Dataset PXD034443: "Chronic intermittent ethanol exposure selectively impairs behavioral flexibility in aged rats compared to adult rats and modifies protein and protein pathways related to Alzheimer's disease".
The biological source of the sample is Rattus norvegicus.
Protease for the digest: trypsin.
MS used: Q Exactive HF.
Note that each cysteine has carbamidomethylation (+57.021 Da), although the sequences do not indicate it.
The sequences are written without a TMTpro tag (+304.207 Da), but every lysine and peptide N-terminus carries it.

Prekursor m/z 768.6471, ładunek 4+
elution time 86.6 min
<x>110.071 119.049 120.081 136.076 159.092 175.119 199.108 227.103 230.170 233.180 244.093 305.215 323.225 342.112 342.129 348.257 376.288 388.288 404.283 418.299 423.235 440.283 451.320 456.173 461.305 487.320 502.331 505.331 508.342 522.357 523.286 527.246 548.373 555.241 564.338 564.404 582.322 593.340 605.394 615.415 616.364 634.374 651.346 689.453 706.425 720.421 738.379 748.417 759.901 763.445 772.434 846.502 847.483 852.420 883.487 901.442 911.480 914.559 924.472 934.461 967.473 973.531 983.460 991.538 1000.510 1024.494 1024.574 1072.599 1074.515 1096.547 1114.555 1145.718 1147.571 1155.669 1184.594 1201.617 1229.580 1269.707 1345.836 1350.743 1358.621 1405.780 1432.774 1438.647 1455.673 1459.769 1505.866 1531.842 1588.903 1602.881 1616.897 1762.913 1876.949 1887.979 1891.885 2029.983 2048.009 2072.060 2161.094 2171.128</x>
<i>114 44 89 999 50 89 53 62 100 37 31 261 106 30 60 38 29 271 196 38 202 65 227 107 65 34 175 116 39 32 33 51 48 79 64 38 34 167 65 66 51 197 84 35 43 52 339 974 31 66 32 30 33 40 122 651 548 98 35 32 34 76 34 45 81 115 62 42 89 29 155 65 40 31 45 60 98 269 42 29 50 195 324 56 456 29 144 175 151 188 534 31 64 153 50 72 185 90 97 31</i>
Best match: VTENYLCKPEDNVYSIDFTR (99%)
Molecular formula: C124[13C]14H213N29[15N]4O43S | Calculated mass: 3070.5567 Da | Intensity explained: 64% | Bonds covered: 17 of 19 | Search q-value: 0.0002 | Order taken from the database: I16-D17, F18-T19
Ion assignments: Y immonium = 136.076 | b4 = 748.417 | y7 = 901.442 | b5 = 911.480 | b8 = 1616.897 | y12 = 1455.673 | y6 = 738.379 | cleaved tag = 305.215 | y3 = 423.235 | b3 = 634.374 | b1 = 404.283 | y14 = 2048.009 | internal CK = 593.340 | y9 = 1114.555 | y13 = 1887.979 | a8 = 1588.903 | a5 = 883.487 | b2 = 505.331 | internal PEDN = 456.173 | y10 = 1229.580 | y15 = 2161.094 | b12 = 2072.060 | y1 = 175.119 | F immonium = 120.081 | y5 = 651.346 | y8 = 1000.510 | internal PEDNV = 555.241 | y14-H2O = 2029.983 | internal PE = 227.103 | internal PED = 342.129 | y12-NH3 = 1438.647 | internal PE-CO = 199.108 | a4 = 720.421 | b3-H2O = 616.364 | y11 = 1358.621 | b7 = 1184.594 | internal LCK = 706.425 | b2-H2O = 487.320 | b13 = 2171.128 | internal EN = 244.093 | y9-H2O = 1096.547 | a1 = 376.288